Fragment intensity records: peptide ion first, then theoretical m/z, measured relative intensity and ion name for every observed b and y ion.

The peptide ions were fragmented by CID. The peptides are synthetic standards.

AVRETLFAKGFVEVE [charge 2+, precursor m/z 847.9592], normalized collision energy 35
247.13 / 20 (y2) | 327.21 / 40 (b3) | 376.17 / 70 (y3) | 404.22 / 20 (y7++) | 409.23 / 10 (b7++) | 439.73 / 20 (y8++)
444.75 / 30 (b8++) | 456.26 / 50 (b4) | 475.24 / 40 (y4) | 508.80 / 30 (b9++) | 513.27 / 50 (y9++) | 537.31 / 50 (b10++)
557.30 / 110 (b5) | 569.81 / 20 (y10++) | 610.84 / 60 (b11++) | 620.33 / 40 (y11++) | 622.31 / 30 (y5) | 660.38 / 320 (b12++)
670.39 / 280 (b6) | 679.33 / 50 (y6) | 684.86 / 30 (y12++) | 724.90 / 490 (b13++) | 762.91 / 100 (y13++) | 774.43 / 999 (b14++)
807.42 / 240 (y7) | 812.44 / 80 (y14++) | 817.46 / 799 (b7) | 878.46 / 190 (y8) | 888.49 / 729 (b8) | 1016.59 / 659 (b9)
1025.53 / 110 (y9) | 1073.61 / 90 (b10) | 1138.61 / 30 (y10) | 1220.68 / 170 (b11) | 1239.66 / 30 (y11) | 1319.75 / 120 (b12)
1368.70 / 30 (y12) | 1448.79 / 20 (b13)

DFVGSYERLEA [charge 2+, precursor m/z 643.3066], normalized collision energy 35
219.10 / 20 (y2) | 263.10 / 160 (b2) | 332.18 / 30 (y3) | 362.17 / 120 (b3) | 419.19 / 40 (b4) | 477.72 / 40 (b8++)
488.28 / 90 (y4) | 506.22 / 60 (b5) | 512.26 / 260 (y9++) | 534.26 / 90 (b9++) | 585.79 / 130 (y10++) | 598.78 / 999 (b10++)
617.33 / 110 (y5) | 669.29 / 40 (b6) | 780.39 / 130 (y6) | 798.33 / 50 (b7) | 867.42 / 90 (y7) | 924.44 / 430 (y8)
954.43 / 80 (b8) | 1023.51 / 80 (y9) | 1067.52 / 210 (b9)

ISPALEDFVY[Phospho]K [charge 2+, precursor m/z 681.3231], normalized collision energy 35
390.14 / 20 (y2) | 482.30 / 20 (b5) | 581.27 / 999 (y9++) | 611.34 / 10 (b6) | 624.78 / 50 (y10++) | 636.28 / 20 (y4)
751.31 / 30 (y5) | 880.35 / 40 (y6) | 972.50 / 10 (b9) | 993.43 / 30 (y7) | 1161.52 / 50 (y9)

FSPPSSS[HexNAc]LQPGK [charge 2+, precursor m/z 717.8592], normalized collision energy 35
204.13 / 20 (y2) | 301.19 / 50 (y3) | 600.81 / 999 (y10++) | 1103.56 / 20 (y9) | 1200.61 / 10 (y10) | 1231.58 / 599 (b10)